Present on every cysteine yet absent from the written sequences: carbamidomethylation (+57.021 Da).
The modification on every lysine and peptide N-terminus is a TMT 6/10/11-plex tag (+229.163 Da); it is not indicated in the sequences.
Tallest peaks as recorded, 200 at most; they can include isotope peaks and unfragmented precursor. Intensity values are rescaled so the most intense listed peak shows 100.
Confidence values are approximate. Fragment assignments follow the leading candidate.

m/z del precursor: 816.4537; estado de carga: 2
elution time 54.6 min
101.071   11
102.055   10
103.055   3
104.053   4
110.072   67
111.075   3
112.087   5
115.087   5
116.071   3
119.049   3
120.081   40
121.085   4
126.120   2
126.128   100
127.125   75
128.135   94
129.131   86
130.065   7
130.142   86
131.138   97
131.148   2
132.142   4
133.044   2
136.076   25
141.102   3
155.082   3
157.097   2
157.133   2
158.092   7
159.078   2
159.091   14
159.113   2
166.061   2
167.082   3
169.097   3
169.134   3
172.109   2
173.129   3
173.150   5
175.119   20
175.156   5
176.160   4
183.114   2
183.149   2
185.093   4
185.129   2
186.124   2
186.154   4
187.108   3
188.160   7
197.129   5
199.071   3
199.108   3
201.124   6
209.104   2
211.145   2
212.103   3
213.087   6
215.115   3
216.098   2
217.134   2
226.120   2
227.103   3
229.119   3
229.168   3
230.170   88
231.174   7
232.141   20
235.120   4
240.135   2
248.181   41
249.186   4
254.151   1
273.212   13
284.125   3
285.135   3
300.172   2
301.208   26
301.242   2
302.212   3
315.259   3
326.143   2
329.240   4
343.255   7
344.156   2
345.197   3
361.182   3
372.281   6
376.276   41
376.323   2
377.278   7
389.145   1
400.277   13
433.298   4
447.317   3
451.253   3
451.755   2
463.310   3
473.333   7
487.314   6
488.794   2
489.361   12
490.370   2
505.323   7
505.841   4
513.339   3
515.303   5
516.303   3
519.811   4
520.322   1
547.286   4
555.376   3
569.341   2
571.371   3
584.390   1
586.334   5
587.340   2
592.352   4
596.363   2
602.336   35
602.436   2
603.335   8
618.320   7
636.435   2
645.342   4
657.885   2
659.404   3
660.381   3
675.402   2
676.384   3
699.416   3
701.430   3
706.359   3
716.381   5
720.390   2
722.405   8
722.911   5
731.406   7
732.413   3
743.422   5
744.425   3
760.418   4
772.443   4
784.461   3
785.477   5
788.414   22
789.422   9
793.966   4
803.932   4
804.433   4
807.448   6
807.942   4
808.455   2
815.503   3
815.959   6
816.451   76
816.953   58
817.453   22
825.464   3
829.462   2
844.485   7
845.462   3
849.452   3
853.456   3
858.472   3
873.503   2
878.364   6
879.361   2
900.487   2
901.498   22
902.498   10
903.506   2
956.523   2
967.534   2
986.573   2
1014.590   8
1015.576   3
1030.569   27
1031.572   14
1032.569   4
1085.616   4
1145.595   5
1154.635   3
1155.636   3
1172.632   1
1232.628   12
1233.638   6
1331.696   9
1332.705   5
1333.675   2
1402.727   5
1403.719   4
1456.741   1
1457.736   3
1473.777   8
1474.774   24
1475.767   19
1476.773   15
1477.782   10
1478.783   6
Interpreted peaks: 175.119 is y1 +R, 232.141 is y2 +G, 361.182 is y3 +E, 547.286 is y5 +SV, 618.320 is y6 +A, 731.406 is y7 +I, 844.485 is y8 +L, 1030.569 is y9 +W, 1145.595 is y10 +D, 1232.628 is y11 +S, 1331.696 is y12 +V, 301.208 is b1 +A, 400.277 is b2 +V, 602.336 is b4 +SD, 788.414 is b5 +W, 901.498 is b6 +L, 1014.590 is b7 +I, 1085.616 is b8 +A, 158.092 is y1-NH3, 215.115 is y2-NH3, 344.156 is y3-NH3, 1154.635 is b9-H2O, 273.212 is a1, 372.281 is a2, 760.418 is a5, 873.503 is a6, 807.448 is p-H2O²⁺, 816.451 is p²⁺, 389.145 is internal SDW, 102.055 is imm E, 112.087 is imm R-NH3, 159.091 is imm W, 230.170 is whole tag, 126.120 is reporter, 126.128 is reporter, 127.125 is reporter, 128.135 is reporter, 129.131 is reporter, 130.142 is reporter, 131.138 is reporter, 131.148 is reporter, 132.142 is reporter 13C, 231.174 is whole tag 13C, 302.212 is b1 13C, 603.335 is b4 13C, 732.413 is y7 13C, 789.422 is b5 13C, 816.953 is p²⁺ 13C, 817.453 is p²⁺ 13C2, 902.498 is b6 13C, 903.506 is b6 13C2, 1031.572 is y9 13C, 1032.569 is y9 13C2, 1155.636 is b9-H2O 13C, 1233.638 is y11 13C, 1332.705 is y12 13C
Call: AVSDWLIASVEGR
Probability: 0.99
Calculated mass: 1630.8882 Da | Error: +2.9 ppm | Matched intensity: 62% | Bond coverage: 11 of 12 | Taxon: Homo sapiens | Precursor neutral mass: 1630.893 Da

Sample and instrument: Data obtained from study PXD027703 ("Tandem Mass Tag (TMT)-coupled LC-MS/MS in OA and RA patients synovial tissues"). Origin (species): Homo sapiens. Sample conditions: run type: fraction series; material: synovial tissue; mixed groups: rheumatoid arthritis pools and osteoarthritis pools; extract: high pH reversed-phase peptide fraction. Digestion was done with trypsin. Spectra from Q Exactive, fragmentation method HCD.